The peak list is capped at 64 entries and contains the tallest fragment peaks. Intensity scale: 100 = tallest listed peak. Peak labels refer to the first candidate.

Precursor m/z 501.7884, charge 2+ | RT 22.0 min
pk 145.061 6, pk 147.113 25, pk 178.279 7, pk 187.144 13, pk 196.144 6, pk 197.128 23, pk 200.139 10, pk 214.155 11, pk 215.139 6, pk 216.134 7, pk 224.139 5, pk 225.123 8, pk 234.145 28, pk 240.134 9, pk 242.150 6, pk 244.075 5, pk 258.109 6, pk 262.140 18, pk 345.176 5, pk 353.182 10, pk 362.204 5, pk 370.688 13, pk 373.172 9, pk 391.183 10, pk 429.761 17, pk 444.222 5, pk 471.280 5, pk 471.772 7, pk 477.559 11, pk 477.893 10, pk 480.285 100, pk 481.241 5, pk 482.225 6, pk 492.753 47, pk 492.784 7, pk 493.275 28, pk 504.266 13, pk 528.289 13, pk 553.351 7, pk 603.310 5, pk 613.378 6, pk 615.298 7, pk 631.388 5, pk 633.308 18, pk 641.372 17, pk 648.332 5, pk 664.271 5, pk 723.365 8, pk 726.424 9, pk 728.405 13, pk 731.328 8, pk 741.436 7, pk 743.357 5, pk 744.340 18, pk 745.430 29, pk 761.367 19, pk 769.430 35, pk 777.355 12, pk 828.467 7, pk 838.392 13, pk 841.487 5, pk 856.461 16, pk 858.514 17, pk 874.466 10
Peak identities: 147.113 [y(1)], 216.134 [y(2)-H2O], 234.145 [y(2)], 345.176 [y(3)-NH3], 362.204 [y(3)], 492.784 [parent-H2O++], 493.275 [parent-NH3++], 528.289 [b(4)], 613.378 [y(5)-H2O], 631.388 [y(5)], 641.372 [b(5)], 741.436 [a(6)], 769.430 [b(6)], 828.467 [a(7)], 856.461 [b(7)]
Best hit: NKERIQSK (secure, 98%)
Modifications: none; Molecular formula: C41H75N15O14; Calculated mass: 1001.5618 Da; Intensity explained: 26%; Backbone bonds with an ion: 5 of 7; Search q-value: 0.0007; Protein: Cytosolic carboxypeptidase 2 (Agbl2, Q8CDK2); Order not fixed by the main ion series: N1-E3

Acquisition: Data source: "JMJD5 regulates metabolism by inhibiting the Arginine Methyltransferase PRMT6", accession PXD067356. Species in the dataset: Homo sapiens and Mus musculus. Sample details: genotype: JMJD5 wild type. Cleavage enzyme: trypsin. Note that the data were acquired on Orbitrap Fusion Lumos with HCD fragmentation.